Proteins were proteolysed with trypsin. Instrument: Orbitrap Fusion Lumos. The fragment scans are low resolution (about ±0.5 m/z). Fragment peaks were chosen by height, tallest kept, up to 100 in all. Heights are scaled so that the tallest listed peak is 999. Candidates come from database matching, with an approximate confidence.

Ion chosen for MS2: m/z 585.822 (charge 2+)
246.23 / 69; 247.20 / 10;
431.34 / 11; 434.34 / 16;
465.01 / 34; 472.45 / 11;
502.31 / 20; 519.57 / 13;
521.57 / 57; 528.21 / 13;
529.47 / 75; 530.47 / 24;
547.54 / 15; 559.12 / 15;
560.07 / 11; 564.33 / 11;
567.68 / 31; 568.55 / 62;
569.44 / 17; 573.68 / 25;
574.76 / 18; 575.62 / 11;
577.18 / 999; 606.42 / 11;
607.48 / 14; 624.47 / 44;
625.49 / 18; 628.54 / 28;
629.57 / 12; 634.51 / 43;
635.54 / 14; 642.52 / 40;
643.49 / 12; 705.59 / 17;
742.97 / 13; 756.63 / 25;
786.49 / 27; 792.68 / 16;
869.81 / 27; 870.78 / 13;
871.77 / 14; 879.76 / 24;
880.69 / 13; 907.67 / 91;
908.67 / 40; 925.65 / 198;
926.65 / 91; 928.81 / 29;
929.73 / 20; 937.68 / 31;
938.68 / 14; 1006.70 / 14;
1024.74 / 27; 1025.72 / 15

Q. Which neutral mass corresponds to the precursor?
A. Result 1169.629 Da; calc: (m/z − 1.00728) × 2.

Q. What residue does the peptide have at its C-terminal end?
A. K (lysine).

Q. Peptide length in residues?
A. A total of 11 residues.

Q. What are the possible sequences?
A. ELGDKVPADVK
Conf.: 0.99

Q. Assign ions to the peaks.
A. {"y2": 246.23, "y9^2+": 465.01, "y10^2+": 521.57, "y5": 529.47, "y5 M+1": 530.47, "precursor-H2O^2+": 577.18, "b6-H2O": 624.47, "y6": 628.54, "y6 M+1": 629.57, "b6": 642.52, "b6 M+1": 643.49, "y7": 756.63, "b9-H2O": 907.67, "b9": 925.65, "b9 M+1": 926.65, "y9": 928.81, "y9 M+1": 929.73}

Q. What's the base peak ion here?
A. m/z 577.18 is identified as precursor-H2O^2+, representing the whole peptide after loss of water.